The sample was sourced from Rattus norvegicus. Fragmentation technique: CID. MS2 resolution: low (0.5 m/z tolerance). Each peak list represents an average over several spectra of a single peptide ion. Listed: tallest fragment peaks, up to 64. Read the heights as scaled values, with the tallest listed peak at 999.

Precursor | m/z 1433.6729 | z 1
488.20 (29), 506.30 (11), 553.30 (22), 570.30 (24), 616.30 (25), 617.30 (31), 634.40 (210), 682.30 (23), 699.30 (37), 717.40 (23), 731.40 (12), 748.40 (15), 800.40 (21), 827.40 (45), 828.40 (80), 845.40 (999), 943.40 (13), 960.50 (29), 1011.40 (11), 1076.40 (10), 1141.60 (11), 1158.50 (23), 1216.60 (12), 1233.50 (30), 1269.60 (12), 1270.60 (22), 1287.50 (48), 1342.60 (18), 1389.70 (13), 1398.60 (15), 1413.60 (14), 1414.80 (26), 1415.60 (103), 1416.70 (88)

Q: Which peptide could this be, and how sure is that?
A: VTC[Carbamidomethyl]IDPNPNFEK
Confidence: very strong, 99%

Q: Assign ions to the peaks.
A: 634.40: y5, 800.40: b7, 845.40: y7, 960.50: y8, 1158.50: b10, 1233.50: y10, 1415.60: p-H2O

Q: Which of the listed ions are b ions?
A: b7 and b10.

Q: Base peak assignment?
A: You are looking at y7 at m/z 845.40, which corresponds to the last 7 residues (PNPNFEK), charge 1+.

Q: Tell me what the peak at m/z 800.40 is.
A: Ion: b7. m/z: 800.40. Corresponds to the first 7 residues (VTCIDPN), charge 1+.

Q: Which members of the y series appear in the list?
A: y5, y7, y8 and y10.